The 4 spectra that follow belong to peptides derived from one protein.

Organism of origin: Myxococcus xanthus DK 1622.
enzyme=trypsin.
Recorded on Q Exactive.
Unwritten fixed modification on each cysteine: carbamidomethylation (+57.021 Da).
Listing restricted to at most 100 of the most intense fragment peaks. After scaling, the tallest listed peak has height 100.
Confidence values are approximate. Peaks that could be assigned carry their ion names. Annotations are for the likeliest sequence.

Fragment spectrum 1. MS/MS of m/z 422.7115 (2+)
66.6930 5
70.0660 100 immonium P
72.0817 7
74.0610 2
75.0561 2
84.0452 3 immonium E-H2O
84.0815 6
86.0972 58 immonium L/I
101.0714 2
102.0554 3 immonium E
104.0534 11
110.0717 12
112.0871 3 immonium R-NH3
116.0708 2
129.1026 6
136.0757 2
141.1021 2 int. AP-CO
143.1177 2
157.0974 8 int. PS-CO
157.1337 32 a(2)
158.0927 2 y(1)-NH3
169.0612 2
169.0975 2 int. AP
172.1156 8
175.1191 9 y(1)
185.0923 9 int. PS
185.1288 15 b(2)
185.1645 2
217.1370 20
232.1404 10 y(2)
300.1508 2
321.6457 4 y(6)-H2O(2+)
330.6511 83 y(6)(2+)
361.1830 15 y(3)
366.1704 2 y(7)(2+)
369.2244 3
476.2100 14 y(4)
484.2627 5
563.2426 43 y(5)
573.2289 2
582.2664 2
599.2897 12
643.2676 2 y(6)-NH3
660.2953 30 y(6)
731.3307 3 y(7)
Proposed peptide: LAPSDEGR (99%)

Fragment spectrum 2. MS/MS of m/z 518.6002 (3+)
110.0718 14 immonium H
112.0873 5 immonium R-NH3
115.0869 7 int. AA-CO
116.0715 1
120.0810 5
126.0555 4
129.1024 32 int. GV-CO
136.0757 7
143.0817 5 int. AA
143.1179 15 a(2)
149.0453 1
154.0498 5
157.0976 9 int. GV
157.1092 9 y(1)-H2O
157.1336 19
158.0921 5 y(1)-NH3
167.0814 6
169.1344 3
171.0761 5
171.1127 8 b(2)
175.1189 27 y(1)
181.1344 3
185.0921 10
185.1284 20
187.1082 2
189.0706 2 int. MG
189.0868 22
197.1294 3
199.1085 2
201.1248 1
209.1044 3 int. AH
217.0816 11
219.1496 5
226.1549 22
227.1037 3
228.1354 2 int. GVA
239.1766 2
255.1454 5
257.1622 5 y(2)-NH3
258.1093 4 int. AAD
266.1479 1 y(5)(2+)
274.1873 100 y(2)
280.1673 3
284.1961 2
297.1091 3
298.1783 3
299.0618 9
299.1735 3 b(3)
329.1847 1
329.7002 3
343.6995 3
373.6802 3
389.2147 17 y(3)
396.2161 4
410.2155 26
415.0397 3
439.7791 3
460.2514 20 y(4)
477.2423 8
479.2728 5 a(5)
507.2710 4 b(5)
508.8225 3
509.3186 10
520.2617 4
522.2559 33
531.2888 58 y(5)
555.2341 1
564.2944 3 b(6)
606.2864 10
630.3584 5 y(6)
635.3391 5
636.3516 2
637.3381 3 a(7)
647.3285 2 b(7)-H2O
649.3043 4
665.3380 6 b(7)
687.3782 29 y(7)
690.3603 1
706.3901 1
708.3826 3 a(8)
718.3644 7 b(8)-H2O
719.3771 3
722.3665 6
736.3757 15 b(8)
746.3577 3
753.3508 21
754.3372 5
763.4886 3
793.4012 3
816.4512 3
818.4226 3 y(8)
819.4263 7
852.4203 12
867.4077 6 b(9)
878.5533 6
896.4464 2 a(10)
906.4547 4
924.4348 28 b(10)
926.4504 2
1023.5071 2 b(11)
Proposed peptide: GLQAHGTAMGVAADVR (99%)

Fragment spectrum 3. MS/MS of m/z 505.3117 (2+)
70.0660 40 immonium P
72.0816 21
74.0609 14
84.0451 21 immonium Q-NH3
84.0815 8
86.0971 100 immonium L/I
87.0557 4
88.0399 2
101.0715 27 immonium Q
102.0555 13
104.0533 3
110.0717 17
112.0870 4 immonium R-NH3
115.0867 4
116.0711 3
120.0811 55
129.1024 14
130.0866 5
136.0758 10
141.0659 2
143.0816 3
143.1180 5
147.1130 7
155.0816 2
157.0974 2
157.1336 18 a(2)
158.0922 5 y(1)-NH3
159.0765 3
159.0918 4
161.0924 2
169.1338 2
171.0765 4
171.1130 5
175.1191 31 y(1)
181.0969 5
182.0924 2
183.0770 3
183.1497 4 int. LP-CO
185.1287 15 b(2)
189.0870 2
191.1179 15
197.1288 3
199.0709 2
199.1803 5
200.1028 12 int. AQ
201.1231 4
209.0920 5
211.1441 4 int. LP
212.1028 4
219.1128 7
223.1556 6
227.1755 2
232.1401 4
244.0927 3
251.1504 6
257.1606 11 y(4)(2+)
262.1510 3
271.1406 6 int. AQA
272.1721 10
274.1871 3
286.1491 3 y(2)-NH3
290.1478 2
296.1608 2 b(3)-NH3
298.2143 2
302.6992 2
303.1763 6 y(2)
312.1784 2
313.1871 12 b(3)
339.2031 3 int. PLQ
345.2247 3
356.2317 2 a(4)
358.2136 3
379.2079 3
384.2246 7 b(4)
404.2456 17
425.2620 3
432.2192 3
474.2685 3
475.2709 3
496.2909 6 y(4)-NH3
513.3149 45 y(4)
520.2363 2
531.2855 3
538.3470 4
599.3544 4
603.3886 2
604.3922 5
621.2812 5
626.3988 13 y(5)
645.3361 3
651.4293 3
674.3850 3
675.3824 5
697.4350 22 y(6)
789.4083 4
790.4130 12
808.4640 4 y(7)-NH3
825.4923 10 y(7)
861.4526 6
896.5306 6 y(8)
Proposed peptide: LAQALPLQR (99%)

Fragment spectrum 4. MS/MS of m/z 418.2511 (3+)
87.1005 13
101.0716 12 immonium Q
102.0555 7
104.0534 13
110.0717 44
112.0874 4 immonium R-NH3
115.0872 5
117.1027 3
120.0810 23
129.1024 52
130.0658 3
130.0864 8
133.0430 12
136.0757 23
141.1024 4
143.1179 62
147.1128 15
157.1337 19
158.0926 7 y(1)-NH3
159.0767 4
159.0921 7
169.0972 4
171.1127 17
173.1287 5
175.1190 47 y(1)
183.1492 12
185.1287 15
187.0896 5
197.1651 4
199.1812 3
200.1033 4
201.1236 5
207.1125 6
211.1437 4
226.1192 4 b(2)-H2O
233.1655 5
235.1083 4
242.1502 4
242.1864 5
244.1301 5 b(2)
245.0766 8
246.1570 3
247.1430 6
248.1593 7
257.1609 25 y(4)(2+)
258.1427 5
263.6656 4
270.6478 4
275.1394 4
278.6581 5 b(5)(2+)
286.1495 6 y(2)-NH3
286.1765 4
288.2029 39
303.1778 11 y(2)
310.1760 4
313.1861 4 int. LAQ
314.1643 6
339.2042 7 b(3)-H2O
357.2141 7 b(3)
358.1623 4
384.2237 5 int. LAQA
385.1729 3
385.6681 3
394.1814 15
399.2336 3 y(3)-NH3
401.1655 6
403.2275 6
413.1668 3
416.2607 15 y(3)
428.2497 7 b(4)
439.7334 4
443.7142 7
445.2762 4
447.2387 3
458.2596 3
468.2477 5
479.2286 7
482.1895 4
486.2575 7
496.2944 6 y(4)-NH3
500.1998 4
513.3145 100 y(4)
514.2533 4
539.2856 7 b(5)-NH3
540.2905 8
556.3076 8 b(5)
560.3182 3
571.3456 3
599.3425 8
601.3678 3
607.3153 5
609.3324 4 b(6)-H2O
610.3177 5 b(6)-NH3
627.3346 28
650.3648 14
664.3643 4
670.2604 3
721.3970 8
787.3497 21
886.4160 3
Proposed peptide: DKLAQALPLQR (98%)
Further peaks fit a co-eluting peptide: LKDEIIAVCSHDLR/4 at m/z 417.97, with b(2) 242.1864, y(2) 288.2029, y(3) 403.2275, b(4) 486.2575, y(4) 540.2905, b(5) 599.3425, y(6) 787.3497, y(7) 886.4160

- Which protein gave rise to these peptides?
  Oxidoreductase, short chain dehydrogenase/reductase family (MXAN_5838, Q1D048).

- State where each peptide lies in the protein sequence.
  GLQAHGTAMGVAADVR (56-71), LAPSDEGR (202-209), DKLAQALPLQR (210-220), LAQALPLQR (212-220).

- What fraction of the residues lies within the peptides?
  The protein has 267 residues and they cover 35 of them (13%).